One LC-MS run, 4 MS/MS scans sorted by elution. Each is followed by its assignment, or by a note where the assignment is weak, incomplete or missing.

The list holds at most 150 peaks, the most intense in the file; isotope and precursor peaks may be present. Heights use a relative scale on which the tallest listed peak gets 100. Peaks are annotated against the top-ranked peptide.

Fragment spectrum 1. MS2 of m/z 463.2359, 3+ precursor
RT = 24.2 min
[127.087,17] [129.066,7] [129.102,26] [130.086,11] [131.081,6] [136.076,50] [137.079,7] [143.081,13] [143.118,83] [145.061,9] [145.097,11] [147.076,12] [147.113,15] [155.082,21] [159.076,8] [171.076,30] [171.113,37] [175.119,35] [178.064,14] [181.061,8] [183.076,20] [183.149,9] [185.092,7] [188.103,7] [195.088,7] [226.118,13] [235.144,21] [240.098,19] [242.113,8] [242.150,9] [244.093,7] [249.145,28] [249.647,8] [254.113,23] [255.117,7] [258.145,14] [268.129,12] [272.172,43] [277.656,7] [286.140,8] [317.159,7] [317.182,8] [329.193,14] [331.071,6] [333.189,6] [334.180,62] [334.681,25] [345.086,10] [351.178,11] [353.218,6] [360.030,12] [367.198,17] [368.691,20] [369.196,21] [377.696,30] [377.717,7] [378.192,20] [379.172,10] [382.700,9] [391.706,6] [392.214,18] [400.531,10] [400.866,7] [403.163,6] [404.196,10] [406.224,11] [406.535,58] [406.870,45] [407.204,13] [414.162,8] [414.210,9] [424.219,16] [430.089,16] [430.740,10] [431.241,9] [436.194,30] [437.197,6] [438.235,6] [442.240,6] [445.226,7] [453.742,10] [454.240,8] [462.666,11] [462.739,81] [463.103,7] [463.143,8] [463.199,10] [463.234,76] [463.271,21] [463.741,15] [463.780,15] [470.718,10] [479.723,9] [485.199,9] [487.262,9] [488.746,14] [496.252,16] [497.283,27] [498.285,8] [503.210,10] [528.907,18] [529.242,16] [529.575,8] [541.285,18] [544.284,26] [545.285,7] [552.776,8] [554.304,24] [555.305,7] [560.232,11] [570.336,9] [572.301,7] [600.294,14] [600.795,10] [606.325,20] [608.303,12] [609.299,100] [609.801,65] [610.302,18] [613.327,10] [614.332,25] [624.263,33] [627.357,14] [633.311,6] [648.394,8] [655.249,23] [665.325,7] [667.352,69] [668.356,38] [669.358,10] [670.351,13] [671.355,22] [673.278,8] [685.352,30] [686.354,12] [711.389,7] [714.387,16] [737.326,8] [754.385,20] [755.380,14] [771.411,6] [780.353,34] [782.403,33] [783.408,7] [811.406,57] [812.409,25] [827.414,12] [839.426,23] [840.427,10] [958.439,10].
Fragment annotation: 147.11 is y1 +K; 317.18 is y3 +GP[+15.9949]; 258.15 is y5 2+ +PT; 572.30 is y6 +G; 685.35 is y7 +P[+15.9949]; 782.40 is y8 +P; 391.71 is y8 2+; 839.43 is y9 +G; 488.75 is y10 2+ +H; 552.78 is y12 2+ +GA; 609.30 is y13 2+ +P[+15.9949]; 406.54 is y13 3+; 171.11 is b2 +GL; 129.10 is y1-H2O; 130.09 is y1-NH3; 242.15 is y2-H2O; 382.70 is y8-H2O 2+; 600.29 is y13-H2O 2+; 143.12 is a2; 463.23 is p 3+; 242.11 is int P[+15.9949]GA; 268.13 is int GPP[+15.9949]; 379.17 is int P[+15.9949]GAH; 436.19 is int P[+15.9949]GAHG; 406.87 is y13 3+ 13C; 407.20 is y13 3+ 13C2; 437.20 is int P[+15.9949]GAHG 13C; 600.80 is y13-H2O 2+ 13C; 609.80 is y13 2+ 13C; 610.30 is y13 2+ 13C2; 686.35 is y7 13C; 783.41 is y8 13C; 840.43 is y9 13C
Best candidate: GLP[+15.9949]GAHGPP[+15.9949]GPTGP[+15.9949]K
P(correct): 75%
Alternatives: none in contention

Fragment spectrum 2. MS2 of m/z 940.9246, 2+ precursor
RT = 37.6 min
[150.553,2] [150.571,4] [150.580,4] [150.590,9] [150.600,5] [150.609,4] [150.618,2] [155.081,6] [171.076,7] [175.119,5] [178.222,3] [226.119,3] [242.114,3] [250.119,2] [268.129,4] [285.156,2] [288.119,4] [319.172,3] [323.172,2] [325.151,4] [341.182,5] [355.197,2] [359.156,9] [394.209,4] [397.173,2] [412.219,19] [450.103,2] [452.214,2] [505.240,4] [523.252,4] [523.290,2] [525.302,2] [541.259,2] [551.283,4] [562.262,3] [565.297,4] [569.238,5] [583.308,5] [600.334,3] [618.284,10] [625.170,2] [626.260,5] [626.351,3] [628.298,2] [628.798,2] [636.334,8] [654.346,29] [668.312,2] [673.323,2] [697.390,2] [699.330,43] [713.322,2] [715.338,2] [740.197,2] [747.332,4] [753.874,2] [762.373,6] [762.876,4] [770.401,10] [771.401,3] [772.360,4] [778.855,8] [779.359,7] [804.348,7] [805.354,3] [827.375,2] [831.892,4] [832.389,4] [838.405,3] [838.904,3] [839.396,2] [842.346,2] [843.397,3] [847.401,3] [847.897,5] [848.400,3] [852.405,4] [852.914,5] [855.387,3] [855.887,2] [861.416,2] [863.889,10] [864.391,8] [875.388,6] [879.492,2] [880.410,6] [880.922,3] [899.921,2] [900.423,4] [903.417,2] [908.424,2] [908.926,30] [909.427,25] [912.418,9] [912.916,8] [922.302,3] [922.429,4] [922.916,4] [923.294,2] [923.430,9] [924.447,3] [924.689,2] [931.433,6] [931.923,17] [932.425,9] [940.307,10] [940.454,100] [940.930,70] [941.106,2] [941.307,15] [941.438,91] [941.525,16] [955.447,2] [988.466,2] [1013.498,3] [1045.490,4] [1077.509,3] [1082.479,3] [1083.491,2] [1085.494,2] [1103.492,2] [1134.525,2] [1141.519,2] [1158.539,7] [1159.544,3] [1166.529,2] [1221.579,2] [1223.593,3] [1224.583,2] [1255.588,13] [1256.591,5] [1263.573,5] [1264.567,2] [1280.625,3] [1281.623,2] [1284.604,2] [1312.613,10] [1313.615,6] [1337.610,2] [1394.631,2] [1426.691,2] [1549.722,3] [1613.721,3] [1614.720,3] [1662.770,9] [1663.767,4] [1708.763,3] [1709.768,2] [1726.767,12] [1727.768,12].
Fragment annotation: 175.12 is y1 +R; 319.17 is y3 +SG; 505.24 is y5 +GE; 618.28 is y6 +P[+15.9949]; 1255.59 is y13; 628.30 is y13 2+; 1312.61 is y14 +G; 778.86 is y16 2+ +PM[+15.9949]; 1613.72 is y17 +G; 1726.77 is y18 +P[+15.9949]; 863.89 is y18 2+; 912.42 is y19 2+ +P; 155.08 is b2 +GP; 268.13 is b3 +P[+15.9949]; 325.15 is b4 +G; 569.24 is b6 +PM[+15.9949]; 626.26 is b7 +G; 1263.57 is b14; 713.32 is y7-H2O; 955.45 is y10-NH3; 1549.72 is y17-CH4SO; 1662.77 is y18-CH4SO; 1708.76 is y18-H2O; 831.89 is y18-CH4SO 2+; 880.41 is y19-CH4SO 2+; 903.42 is y19-H2O 2+; 250.12 is b3-H2O; 562.26 is b7-CH4SO; 908.93 is p-CH4SO 2+; 931.92 is p-H2O 2+; 940.93 is p 2+; 242.11 is int AGP[+15.9949]; 355.20 is int P[+15.9949]GLA; 412.22 is int P[+15.9949]GLAG; 628.80 is y13 2+ 13C; 779.36 is y16 2+ 13C; 832.39 is y18-CH4SO 2+ 13C; 864.39 is y18 2+ 13C; 909.43 is p-CH4SO 2+ 13C; 912.92 is y19 2+ 13C; 932.43 is p-H2O 2+ 13C; 941.44 is p 2+ 13C; 1256.59 is y13 13C; 1264.57 is b14 13C; 1313.62 is y14 13C; 1614.72 is y17 13C; 1663.77 is y18-CH4SO 13C; 1709.77 is y18-H2O 13C; 1727.77 is y18 13C
Best candidate: GPP[+15.9949]GPM[+15.9949]GP[+15.9949]P[+15.9949]GLAGP[+15.9949]P[+15.9949]GESGR
P(correct): 55%
Alternatives: GPP[+15.9949]GP[+15.9949]MGP[+15.9949]P[+15.9949]GLAGP[+15.9949]P[+15.9949]GESGR [15%]
The site of the modification is ambiguous.

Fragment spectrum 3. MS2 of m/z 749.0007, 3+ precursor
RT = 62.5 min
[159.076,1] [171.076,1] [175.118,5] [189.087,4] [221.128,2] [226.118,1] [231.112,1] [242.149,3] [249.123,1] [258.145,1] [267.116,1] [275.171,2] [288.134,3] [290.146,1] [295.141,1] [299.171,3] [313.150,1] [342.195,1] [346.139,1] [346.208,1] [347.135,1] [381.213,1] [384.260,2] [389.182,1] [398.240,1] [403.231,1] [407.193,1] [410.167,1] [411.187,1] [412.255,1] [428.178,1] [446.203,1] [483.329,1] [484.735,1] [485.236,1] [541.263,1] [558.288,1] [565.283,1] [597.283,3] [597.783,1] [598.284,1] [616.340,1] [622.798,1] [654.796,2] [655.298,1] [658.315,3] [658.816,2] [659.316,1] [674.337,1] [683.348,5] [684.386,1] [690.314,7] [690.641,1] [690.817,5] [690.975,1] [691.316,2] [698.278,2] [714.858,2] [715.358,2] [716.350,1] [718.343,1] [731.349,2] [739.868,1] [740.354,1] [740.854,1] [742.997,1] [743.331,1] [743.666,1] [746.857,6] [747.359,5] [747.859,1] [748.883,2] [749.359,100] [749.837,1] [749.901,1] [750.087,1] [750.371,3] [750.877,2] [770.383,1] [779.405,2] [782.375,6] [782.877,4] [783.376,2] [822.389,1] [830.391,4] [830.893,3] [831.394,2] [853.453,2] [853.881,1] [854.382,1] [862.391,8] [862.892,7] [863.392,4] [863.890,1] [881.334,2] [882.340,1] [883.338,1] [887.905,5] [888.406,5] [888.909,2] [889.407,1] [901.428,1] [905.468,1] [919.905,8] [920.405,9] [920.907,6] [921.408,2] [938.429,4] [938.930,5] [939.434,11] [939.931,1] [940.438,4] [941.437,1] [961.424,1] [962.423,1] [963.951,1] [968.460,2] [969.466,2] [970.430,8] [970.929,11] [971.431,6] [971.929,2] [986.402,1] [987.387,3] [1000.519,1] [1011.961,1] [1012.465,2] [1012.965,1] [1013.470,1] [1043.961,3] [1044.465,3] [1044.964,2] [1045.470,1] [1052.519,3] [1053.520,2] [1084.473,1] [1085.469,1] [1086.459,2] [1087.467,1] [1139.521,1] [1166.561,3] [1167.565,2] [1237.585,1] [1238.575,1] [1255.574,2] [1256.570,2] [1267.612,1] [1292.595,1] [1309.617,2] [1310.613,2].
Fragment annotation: 175.12 is y1 +R; 290.15 is y2 +D; 597.28 is y9 2+; 654.80 is y10 2+ +N[+0.9840]; 690.31 is y11 2+ +A; 746.86 is y12 2+ +L; 782.38 is y13 2+ +A; 862.39 is y14 2+ +C[+57.0215]; 919.91 is y15 2+ +D; 970.43 is y16 2+ +T; 1043.96 is y17 2+ +F; 159.08 is b2 +GT; 407.19 is b4 +FT; 565.28 is y9-CH4SO 2+; 622.80 is y10-CH4SO 2+; 658.32 is y11-CH4SO 2+; 714.86 is y12-CH4SO 2+; 750.37 is y13-CH4SO 2+; 830.39 is y14-CH4SO 2+; 853.88 is y14-NH3 2+; 887.91 is y15-CH4SO 2+; 938.43 is y16-CH4SO 2+; 961.42 is y16-H2O 2+; 1011.96 is y17-CH4SO 2+; 288.13 is b3-H2O; 389.18 is b4-H2O; 743.00 is p-H2O 3+; 597.78 is y9 2+ 13C; 598.28 is y9 2+ 13C2; 655.30 is y10 2+ 13C; 658.82 is y11-CH4SO 2+ 13C; 659.32 is y11-CH4SO 2+ 13C2; 690.82 is y11 2+ 13C; 691.32 is y11 2+ 13C2; 715.36 is y12-CH4SO 2+ 13C; 743.33 is p-H2O 3+ 13C; 743.67 is p-H2O 3+ 13C2; 747.36 is y12 2+ 13C; 747.86 is y12 2+ 13C2; 750.88 is y13-CH4SO 2+ 13C; 782.88 is y13 2+ 13C; 783.38 is y13 2+ 13C2; 830.89 is y14-CH4SO 2+ 13C; 831.39 is y14-CH4SO 2+ 13C2; 854.38 is y14-NH3 2+ 13C; 862.89 is y14 2+ 13C; 863.39 is y14 2+ 13C2; 863.89 is y14 2+ 13C3; 888.41 is y15-CH4SO 2+ 13C; 888.91 is y15-CH4SO 2+ 13C2; 889.41 is y15-CH4SO 2+ 13C3; 920.41 is y15 2+ 13C; 920.91 is y15 2+ 13C2; 921.41 is y15 2+ 13C3; 938.93 is y16-CH4SO 2+ 13C; 939.43 is y16-CH4SO 2+ 13C2; 939.93 is y16-CH4SO 2+ 13C3; 970.93 is y16 2+ 13C; 971.43 is y16 2+ 13C2; 971.93 is y16 2+ 13C3; 1012.47 is y17-CH4SO 2+ 13C; 1012.97 is y17-CH4SO 2+ 13C2; 1013.47 is y17-CH4SO 2+ 13C3; 1044.47 is y17 2+ 13C; 1044.96 is y17 2+ 13C2; 1045.47 is y17 2+ 13C3
Best candidate: GTFTDC[+57.0215]ALAN[+0.9840]M[+15.9949]TEQIRQ[+0.9840]DR
P(correct): 50%
Alternatives: GTFTDC[+57.0215]ALAN[+0.9840]M[+15.9949]TEQ[+0.9840]IRQDR [45%]
The site of the modification is ambiguous.
Protein match: Collagen alpha-2(VI) chain (COL6A2, P12110); Position in protein: 131-149; Organism: Homo sapiens

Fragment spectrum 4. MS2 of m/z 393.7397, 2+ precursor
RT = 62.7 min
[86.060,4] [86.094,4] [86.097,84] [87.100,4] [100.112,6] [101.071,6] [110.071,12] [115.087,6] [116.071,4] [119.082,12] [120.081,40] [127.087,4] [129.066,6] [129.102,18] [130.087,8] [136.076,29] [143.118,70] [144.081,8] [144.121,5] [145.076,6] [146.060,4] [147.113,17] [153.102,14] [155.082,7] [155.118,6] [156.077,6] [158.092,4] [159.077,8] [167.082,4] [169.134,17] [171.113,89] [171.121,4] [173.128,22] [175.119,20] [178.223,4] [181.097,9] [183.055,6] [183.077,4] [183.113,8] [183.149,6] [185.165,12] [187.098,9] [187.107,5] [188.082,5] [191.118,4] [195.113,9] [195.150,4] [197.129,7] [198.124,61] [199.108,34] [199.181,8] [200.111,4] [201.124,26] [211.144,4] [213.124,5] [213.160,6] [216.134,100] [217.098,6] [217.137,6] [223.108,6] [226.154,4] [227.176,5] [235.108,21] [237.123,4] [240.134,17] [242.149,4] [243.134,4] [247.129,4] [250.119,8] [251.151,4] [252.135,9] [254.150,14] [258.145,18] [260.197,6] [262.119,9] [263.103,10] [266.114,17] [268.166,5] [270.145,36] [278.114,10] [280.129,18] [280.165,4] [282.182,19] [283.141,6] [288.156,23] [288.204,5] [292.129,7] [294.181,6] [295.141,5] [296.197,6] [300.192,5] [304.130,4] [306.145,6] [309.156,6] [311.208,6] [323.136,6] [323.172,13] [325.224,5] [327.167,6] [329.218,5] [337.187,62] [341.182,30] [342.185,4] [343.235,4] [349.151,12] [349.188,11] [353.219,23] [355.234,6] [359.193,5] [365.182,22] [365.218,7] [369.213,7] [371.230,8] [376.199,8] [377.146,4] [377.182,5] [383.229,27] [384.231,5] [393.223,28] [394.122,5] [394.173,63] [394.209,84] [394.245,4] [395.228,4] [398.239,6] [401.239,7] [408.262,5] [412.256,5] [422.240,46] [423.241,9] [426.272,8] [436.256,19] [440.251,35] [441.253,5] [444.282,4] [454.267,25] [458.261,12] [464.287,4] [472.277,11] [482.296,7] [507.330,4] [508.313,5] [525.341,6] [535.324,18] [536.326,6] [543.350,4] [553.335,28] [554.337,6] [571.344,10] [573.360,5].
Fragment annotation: 147.11 is y1 +K; 359.19 is y3 +DP; 458.26 is y4 +V; 571.34 is y5 +L; 216.13 is b2 +KS; 329.22 is b3 +L; 129.10 is y1-H2O; 130.09 is y1-NH3; 226.15 is y2-H2O; 341.18 is y3-H2O; 440.25 is y4-H2O; 553.34 is y5-H2O; 198.12 is b2-H2O; 199.11 is b2-NH3; 311.21 is b3-H2O; 282.18 is int SLV-H2O; 300.19 is int SLV; 86.10 is immonium L/I; 87.10 is immonium L/I 13C; 200.11 is b2-NH3 13C; 217.14 is b2 13C; 342.19 is y3-H2O 13C; 441.25 is y4-H2O 13C; 554.34 is y5-H2O 13C
Best candidate: KSLVDPK
P(correct): 55%
Alternatives: SKLVDPK [20%]
The order of two neighbouring residues is in doubt.

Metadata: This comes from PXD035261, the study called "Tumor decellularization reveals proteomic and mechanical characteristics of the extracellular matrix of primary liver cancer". The sample derives from Homo sapiens. The study characterizes the extracellular matrix of primary liver cancers (hepatocellular carcinoma and cholangiocarcinoma) by decellularizing tumor and adjacent liver tissue and profiling the matrix proteome, alongside mechanical testing. Tumor and adjacent non-tumor matrix scaffolds from patients were analyzed by label-free proteomics, some with repeat injections. Proteins were proteolysed with trypsin. Acquisition: HCD on Orbitrap Fusion Lumos.